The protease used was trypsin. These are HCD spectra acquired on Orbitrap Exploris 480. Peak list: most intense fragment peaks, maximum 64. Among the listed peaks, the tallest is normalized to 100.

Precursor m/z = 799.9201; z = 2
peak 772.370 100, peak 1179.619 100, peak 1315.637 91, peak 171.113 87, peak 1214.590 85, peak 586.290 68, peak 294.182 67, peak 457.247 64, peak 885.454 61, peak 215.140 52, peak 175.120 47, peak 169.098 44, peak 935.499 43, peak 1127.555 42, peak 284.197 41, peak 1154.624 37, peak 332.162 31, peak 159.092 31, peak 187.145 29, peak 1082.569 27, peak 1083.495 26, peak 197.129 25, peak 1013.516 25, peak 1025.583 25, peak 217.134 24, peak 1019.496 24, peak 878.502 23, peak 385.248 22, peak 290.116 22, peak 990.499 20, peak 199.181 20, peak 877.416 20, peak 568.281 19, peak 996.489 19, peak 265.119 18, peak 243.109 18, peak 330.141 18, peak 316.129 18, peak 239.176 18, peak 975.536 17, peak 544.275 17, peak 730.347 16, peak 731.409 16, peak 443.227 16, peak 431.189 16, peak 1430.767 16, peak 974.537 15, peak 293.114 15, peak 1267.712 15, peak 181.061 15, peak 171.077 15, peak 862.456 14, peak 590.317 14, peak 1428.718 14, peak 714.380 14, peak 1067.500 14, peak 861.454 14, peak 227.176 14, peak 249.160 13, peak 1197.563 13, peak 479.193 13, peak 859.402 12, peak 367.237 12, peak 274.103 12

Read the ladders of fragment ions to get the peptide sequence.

Precursor m/z 799.9201, charge 2+, neutral mass 1597.826 Da.

y series from the C-terminal end, starting value H2O + H+ (19.018):
y2 294.182: +275.164 = a gap that fits F + K (order open)
y3 457.247: +163.065 = Y
y4 586.290: +129.043 = E
y5 772.370: +186.080 = W
y6 885.454: +113.084 = L/I
y7 1013.516: +128.062 = Q
y8 1127.555: +114.039 = N
y9 1214.590: +87.035 = S
y10 1315.637: +101.047 = T
y11 1428.718: +113.081 = L/I
From the final y ion to the full peptide (MH+): 170.11 = a gap that fits A + V, or G + L/I (order open)

b ladder as read from the N-terminus, with a proton (1.007) as the base:
b2 171.113: +170.106 = a gap that fits A + V, or G + L/I (order open)
b3 284.197: +113.084 = L/I
b4 385.248: +101.051 = T
b ion 714.380: +329.132 = residues left unassigned

Sequence with mass gaps: <170.106>LTSNQLWEY<275.164>. L is written for L/I.

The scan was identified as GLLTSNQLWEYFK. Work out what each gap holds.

- GL: calculated 170.106, observed 170.106
- FK: calculated 275.163, observed 275.164
Total: 1597.814 Da calculated, 1597.826 Da from the precursor.

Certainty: probable, 90%
Annotation: Imm-W (159.092), b(2) (171.113), LT-CO internal (187.145), LT-H2O internal (197.129), LL-CO internal (199.181), LT internal (215.140), LL internal (227.176), NQ internal (243.109), EY-CO internal (265.119), b(3) (284.197), EY internal (293.114), y(2) (294.182), WE internal (316.129), SNQ internal (330.141), b(4)-H2O (367.237), b(4) (385.248), TSNQ internal (431.189), y(6)++ (443.227), y(3) (457.247), WEY internal (479.193), y(4)-H2O (568.281), y(4) (586.290), b(7) (714.380), y(5) (772.370), y(6) (885.454), y(7)-NH3 (996.489), y(7) (1013.516), y(8) (1127.555), y(9)-NH3 (1197.563), y(9) (1214.590), y(10) (1315.637), y(11) (1428.718)